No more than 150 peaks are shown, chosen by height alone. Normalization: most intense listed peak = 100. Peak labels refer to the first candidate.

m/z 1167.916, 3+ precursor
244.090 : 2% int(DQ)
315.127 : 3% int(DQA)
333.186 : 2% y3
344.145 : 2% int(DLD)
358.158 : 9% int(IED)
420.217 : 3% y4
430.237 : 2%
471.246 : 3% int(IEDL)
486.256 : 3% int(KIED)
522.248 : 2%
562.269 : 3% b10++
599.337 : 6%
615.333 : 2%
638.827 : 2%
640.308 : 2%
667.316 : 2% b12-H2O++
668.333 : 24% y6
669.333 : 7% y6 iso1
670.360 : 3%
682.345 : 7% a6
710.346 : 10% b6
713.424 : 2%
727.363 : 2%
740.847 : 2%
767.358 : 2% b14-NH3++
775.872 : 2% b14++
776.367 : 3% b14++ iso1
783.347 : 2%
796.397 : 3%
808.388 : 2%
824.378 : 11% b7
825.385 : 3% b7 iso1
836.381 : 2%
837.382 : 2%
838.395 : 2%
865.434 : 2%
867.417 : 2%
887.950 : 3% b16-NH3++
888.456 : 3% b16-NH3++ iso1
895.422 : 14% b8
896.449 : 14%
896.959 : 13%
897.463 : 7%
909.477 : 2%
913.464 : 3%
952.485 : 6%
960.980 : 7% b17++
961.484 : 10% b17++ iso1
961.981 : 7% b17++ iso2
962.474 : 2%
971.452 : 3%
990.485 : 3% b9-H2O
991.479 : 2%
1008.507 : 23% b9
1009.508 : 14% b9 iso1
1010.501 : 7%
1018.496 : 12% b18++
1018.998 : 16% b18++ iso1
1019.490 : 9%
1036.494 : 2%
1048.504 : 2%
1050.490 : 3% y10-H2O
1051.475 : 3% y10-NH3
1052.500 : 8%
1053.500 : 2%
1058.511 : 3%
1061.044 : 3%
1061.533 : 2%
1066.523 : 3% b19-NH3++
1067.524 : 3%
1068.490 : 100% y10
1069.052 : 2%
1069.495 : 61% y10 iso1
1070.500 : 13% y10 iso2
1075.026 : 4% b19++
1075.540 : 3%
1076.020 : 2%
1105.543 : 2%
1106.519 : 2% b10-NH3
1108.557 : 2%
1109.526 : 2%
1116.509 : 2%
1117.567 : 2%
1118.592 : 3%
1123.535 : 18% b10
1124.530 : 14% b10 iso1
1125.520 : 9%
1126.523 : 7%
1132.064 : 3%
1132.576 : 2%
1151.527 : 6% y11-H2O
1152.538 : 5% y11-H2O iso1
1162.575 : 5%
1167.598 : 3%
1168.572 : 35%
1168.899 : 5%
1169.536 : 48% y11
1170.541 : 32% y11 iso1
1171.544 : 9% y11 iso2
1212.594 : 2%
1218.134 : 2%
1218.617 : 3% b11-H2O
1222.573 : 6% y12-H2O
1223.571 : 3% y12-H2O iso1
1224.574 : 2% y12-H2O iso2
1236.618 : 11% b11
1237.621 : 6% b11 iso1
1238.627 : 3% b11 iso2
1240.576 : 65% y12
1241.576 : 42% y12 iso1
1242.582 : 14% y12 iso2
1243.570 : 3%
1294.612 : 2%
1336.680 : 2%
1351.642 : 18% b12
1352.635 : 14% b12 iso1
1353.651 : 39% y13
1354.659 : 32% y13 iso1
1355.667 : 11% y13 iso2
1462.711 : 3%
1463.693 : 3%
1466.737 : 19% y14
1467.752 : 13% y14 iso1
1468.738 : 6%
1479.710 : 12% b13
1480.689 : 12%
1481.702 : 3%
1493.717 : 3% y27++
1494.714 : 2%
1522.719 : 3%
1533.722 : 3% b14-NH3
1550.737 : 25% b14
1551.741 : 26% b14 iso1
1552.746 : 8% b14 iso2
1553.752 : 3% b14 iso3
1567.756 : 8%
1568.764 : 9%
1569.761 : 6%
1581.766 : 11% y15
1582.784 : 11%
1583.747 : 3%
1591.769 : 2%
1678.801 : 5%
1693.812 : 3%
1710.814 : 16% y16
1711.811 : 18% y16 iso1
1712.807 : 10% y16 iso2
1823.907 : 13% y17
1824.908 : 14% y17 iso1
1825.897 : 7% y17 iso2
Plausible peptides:
1. TVVTDH[Carbamidomethyl]NAIDLDQAKIEDLLATPSTDTFSSAR (prob. 0.40)
2. [Carbamidomethyl]-TVVTDHNAIDLDQAKIEDLLATPSTDTFSSAR (prob. 0.20)
3. TVVTD[Carbamidomethyl]HNAIDLDQAKIEDLLATPSTDTFSSAR (prob. 0.10)
Too few site-determining ions to place the modification firmly.

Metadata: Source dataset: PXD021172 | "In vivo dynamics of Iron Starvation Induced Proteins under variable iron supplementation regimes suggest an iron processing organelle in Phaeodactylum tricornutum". Sample organism: Phaeodactylum tricornutum. Sample details: material: cells. Enzymatic digestion was performed using trypsin. MS instrument: Q Exactive Plus.